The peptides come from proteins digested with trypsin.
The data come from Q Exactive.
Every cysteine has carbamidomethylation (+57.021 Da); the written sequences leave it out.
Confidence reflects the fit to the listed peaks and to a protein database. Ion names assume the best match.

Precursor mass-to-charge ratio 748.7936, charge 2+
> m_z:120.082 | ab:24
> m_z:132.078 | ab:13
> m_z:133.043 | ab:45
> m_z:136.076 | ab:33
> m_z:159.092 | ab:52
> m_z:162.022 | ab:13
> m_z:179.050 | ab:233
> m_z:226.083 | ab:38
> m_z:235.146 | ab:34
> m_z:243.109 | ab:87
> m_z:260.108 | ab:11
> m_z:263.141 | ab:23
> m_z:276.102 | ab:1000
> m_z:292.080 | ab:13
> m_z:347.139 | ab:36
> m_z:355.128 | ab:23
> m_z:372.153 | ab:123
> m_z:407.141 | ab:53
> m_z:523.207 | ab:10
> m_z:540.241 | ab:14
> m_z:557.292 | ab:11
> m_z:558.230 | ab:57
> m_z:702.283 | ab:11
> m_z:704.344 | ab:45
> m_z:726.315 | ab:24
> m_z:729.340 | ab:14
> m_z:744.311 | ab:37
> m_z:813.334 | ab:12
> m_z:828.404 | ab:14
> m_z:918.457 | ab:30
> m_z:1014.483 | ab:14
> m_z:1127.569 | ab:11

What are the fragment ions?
{"y(1) +C": 179.05, "y(2) +P": 276.10, "y(3) +M": 407.14, "b(2) +NQ": 243.11, "b(3) +E": 372.15, "b(4) +W": 558.23, "b(5) +W": 744.31, "b(2)-NH3": 226.08, "b(3)-NH3": 355.13, "b(6)-H2O": 813.33, "internal VC": 260.11, "internal CM": 292.08, "internal SVC": 347.14, "imm C(cam)": 133.04, "imm W": 159.09}

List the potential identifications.
#1 NQEWWSVCMPC [confident, 99%]

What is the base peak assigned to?
m/z 276.102, ion y(2), the last 2 residues (PC), charge 1+.

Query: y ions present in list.
y1, y2 and y3.

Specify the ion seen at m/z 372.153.
For m/z 372.153, the assignment is b(3): the first 3 residues (NQE), charge 1+.